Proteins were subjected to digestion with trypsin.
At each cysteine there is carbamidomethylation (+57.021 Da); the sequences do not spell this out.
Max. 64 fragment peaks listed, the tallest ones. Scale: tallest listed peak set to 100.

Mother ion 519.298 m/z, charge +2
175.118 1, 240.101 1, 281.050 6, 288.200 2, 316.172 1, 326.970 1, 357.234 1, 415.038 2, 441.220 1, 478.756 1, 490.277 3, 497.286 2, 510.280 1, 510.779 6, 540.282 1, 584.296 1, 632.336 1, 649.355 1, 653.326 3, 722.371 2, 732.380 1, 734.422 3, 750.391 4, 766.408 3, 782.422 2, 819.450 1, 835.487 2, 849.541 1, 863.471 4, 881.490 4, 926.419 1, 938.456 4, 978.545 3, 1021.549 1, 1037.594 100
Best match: RFTLMTLR
P(correct): 0.95
Competing matches: none in contention
PTMs: none; Bond coverage: 5 of 7; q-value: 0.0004; Neutral mass: 1036.581 Da; Stretches of unproven order: T3-M5
Matched peaks: y1 at 175.12, y2 at 288.20, y6 at 734.42, y7 at 881.49, b5 at 649.36, b6 at 750.39, b7 at 863.47, b5-18^2+ at 316.17, b6-18 at 732.38, a7 at 835.49, parent-17^2+ at 510.78, parent at 1037.59